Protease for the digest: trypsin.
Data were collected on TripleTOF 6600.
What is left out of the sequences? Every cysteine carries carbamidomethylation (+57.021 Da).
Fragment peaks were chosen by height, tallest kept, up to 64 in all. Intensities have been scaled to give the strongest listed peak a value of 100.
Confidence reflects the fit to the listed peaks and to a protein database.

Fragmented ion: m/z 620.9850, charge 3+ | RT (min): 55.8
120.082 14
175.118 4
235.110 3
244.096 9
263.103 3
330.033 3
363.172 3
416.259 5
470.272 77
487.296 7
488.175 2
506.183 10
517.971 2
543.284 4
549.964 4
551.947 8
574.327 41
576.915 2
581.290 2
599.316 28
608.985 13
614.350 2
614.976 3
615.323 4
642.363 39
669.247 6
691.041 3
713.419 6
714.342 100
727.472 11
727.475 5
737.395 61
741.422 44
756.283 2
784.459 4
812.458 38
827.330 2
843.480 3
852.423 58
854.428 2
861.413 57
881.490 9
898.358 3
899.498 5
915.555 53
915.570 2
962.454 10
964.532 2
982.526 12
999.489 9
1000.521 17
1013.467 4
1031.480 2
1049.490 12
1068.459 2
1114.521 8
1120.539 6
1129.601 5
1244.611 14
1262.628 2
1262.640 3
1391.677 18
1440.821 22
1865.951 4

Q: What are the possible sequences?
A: TVRGEVVASTFDEPPTR
Confidence: very high

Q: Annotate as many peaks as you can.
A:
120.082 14 immonium F
175.118 4 y1
235.110 3 internal FD-CO
244.096 9 ?
263.103 3 internal FD
330.033 3 ?
363.172 3 ?
416.259 5 ?
470.272 77 y4
487.296 7 ?
488.175 2 ?
506.183 10 ?
517.971 2 ?
543.284 4 b5
549.964 4 ?
551.947 8 ?
574.327 41 ?
576.915 2 ?
581.290 2 ?
599.316 28 y5
608.985 13 ?
614.350 2 ?
614.976 3 prec-H2O+++
615.323 4 prec-NH3+++
642.363 39 b6
669.247 6 ?
691.041 3 ?
713.419 6 ?
714.342 100 y6
727.472 11 ?
727.475 5 ?
737.395 61 ?
741.422 44 b7
756.283 2 ?
784.459 4 ?
812.458 38 b8
827.330 2 ?
843.480 3 ?
852.423 58 ?
854.428 2 ?
861.413 57 y7
881.490 9 b9-H2O
898.358 3 ?
899.498 5 b9
915.555 53 ?
915.570 2 ?
962.454 10 y8
964.532 2 ?
982.526 12 b10-H2O
999.489 9 ?
1000.521 17 ?
1013.467 4 ?
1031.480 2 y9-H2O
1049.490 12 y9
1068.459 2 ?
1114.521 8 ?
1120.539 6 y10
1129.601 5 b11-H2O
1244.611 14 b12-H2O
1262.628 2 ?
1262.640 3 b12
1391.677 18 b13
1440.821 22 ?
1865.951 4 ?
Probable second peptide in the scan: GADFDYSAAAVR/2 at m/z 621.79, with y4 416.259, y5 487.296, y6 574.327, b6 669.247, y7 737.395, b7 756.283, y8 852.423, b9 898.358, y9 999.489, b11 1068.459, y10 1114.521